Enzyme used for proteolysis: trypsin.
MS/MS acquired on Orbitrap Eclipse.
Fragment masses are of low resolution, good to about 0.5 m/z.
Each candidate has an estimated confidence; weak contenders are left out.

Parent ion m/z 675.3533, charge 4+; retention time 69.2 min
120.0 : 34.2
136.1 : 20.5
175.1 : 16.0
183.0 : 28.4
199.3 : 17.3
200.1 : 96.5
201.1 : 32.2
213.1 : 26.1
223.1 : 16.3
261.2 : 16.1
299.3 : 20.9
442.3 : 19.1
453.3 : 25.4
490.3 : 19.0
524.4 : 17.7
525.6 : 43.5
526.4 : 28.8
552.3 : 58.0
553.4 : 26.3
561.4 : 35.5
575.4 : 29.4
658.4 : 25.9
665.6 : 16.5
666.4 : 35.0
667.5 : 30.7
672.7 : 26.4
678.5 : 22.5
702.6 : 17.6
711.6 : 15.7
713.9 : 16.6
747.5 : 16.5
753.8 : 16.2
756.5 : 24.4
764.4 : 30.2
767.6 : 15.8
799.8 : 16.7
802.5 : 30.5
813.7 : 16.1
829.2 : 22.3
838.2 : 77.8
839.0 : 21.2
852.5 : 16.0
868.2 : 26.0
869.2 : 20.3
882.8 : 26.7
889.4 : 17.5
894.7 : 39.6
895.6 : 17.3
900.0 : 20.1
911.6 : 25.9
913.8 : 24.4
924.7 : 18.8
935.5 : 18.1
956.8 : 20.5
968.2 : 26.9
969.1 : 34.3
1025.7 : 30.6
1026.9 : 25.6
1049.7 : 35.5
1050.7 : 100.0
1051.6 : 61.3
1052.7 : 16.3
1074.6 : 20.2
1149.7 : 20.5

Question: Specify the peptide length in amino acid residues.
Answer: Peptide length = 23 residues.

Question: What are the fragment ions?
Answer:
175.1,y1
490.3,y4
561.4,y5
802.5,y7
678.5,y12++
756.5,y13++
838.2,y14++
894.7,y15++
968.2,y16++
1025.7,y17++
453.3,b4
552.3,b5
764.4,b7
911.6,b8
672.7,b11++
913.8,b15++
524.4,a5
747.5,b7-NH3 or y13-H2O++
120.0,immonium F
136.1,immonium Y
553.4,b5 13C

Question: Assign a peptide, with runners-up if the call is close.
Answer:
#1 QRPAVPDFLYRPPC[+57.0215]QAQLAEVSR	99%